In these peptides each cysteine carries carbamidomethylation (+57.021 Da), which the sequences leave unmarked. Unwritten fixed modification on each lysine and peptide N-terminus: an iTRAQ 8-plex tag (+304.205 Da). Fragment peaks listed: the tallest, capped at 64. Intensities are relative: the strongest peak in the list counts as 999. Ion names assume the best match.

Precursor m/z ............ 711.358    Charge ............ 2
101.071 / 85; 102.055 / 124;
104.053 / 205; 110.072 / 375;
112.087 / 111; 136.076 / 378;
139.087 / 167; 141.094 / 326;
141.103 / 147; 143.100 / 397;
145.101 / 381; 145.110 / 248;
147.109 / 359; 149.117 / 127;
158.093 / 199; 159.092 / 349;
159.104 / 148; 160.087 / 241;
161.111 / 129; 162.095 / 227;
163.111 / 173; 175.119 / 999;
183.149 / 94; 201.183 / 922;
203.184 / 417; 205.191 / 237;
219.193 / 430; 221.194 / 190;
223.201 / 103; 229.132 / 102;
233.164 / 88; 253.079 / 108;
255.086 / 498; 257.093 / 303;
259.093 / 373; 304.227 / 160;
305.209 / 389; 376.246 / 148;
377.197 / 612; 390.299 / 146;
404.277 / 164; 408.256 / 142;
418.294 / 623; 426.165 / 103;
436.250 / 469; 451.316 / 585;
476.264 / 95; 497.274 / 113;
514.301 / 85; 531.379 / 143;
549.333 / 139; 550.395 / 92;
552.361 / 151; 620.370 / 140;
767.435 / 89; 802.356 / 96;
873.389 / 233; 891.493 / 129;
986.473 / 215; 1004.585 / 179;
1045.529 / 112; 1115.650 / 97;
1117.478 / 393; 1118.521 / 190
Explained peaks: 175.119 is y1, 377.197 is y3, 436.250 is b1, 305.209 is cleaved tag, 136.076 is imm(Y), 873.389 is y7, 986.473 is y8, 104.053 is imm(M), 158.093 is y1-NH3, 408.256 is a1, 620.370 is b3, 549.333 is b2, 1045.529 is b6, 112.087 is imm(R-NH3), 426.165 is FYD internal, 229.132 is y2-NH3, 802.356 is y6, 767.435 is b4
Proposed peptide: MIAFYDMAR (very high)
PTMs: only the fixed ones | Share of listed intensity explained: 30% | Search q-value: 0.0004 | From protein: V-type proton ATPase catalytic subunit A (ATP6V1A, P38606) | Organism: Homo sapiens | Neutral mass: 1420.701 Da

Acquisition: The sample derives from Homo sapiens. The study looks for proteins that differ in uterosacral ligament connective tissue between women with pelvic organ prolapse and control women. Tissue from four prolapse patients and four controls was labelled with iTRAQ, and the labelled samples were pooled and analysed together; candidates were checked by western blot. Sample details: material: uterosacral ligament connective tissue. The proteins were cleaved with trypsin. These spectra were measured on Q Exactive.